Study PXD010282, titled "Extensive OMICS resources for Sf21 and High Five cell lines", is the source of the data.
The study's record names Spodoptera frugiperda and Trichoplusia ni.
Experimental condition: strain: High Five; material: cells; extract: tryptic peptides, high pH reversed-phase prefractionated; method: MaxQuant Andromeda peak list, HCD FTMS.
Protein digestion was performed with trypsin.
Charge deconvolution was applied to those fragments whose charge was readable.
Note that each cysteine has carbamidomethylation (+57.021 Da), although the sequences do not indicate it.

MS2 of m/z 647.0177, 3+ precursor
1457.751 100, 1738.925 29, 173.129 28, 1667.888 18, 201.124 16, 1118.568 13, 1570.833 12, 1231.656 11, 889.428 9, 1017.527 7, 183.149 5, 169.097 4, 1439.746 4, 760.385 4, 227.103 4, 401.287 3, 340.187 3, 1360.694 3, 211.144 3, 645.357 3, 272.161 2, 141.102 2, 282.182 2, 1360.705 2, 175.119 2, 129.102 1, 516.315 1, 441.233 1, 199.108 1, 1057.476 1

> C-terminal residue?
R (arginine).

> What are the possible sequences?
#1 TVAPLPELTKEDEDLLR 99%

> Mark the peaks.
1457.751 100 [y12+], 1738.925 29 [y15+], 173.129 28 [a2+], 1667.888 18 [y14+], 201.124 16 [b2+], 1118.568 13 [y9+], 1570.833 12 [y13+], 1231.656 11 [y10+], 889.428 9 [y7+], 1017.527 7 [y8+], 183.149 5 [PL-CO internal], 169.097 4 [AP internal], 1439.746 4 [y12-H2O+], 760.385 4 [y6+], 227.103 4 [PE internal], 401.287 3 [y3+], 340.187 3 [LPE internal], 1360.694 3 [y11+], 211.144 3 [PL internal], 645.357 3 [y5+], 272.161 2 [b3+], 141.102 2 [AP-CO internal], 282.182 2 [APL internal], 1360.705 2 [?], 175.119 2 [y1+], 129.102 1 [?], 516.315 1 [y4+], 441.233 1 [PELT internal], 199.108 1 [PE-CO internal], 1057.476 1 [?]